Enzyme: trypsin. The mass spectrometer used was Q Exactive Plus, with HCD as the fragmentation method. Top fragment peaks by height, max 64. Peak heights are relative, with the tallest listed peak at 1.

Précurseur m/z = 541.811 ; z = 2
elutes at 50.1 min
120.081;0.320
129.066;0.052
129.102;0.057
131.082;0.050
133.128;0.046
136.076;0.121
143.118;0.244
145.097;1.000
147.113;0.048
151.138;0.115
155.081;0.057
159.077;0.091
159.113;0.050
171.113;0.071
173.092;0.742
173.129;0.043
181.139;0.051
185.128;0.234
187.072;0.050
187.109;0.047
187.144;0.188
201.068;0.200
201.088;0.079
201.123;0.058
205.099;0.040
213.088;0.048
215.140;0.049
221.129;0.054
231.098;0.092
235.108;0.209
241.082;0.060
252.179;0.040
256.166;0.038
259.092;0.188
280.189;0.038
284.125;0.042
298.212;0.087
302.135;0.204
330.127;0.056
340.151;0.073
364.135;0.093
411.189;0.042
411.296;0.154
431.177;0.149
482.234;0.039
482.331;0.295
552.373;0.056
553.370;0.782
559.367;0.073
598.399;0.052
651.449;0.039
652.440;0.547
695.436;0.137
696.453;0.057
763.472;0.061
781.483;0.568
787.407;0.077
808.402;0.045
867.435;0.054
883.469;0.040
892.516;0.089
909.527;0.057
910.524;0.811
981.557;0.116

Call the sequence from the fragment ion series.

Taking the precursor at m/z 541.811 with its charge of 2+, we get a neutral mass of 1081.607 Da.

The y series is read from the C-terminus and starts from water plus a proton (19.018):
y1 185.128: +166.110 = R(+10.01)
y2 298.212: +113.084 = L/I
y3 411.296: +113.084 = L/I
y4 482.331: +71.035 = A
y5 553.370: +71.039 = A
y6 652.440: +99.070 = V
y7 781.483: +129.043 = E
y8 910.524: +129.041 = E
y9 981.557: +71.033 = A
Last y ion to whole peptide (MH+): 101.06 = T

b ions read from the N-terminal end; the starting point is a proton (1.007):
b2 173.092: +172.085 = a gap, perhaps A + T
b3 302.135: +129.043 = E
b4 431.177: +129.042 = E

It matches TAEEVAALIR[Label:13C(6)15N(4)], which is 1081.601 Da by calculation. The steps do not tell L from I, so the letters chosen there are not shown by the ladders.

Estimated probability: 99%
Fragment assignments: 185.128: y1 +R[Label:13C(6)15N(4)], 298.212: y2 +I, 411.296: y3 +L, 482.331: y4 +A, 553.370: y5 +A, 652.440: y6 +V, 781.483: y7 +E, 910.524: y8 +E, 981.557: y9 +A, 173.092: b2 +TA, 302.135: b3 +E, 431.177: b4 +E, 763.472: y7-H2O, 892.516: y8-H2O, 155.081: b2-H2O, 284.125: b3-H2O, 145.097: a2, 143.118: int VA-CO, 171.113: int VA, 201.088: int AE, 231.098: int EE-CO, 241.082: int EE-H2O, 256.166: int AAL, 259.092: int EE, 330.127: int AEE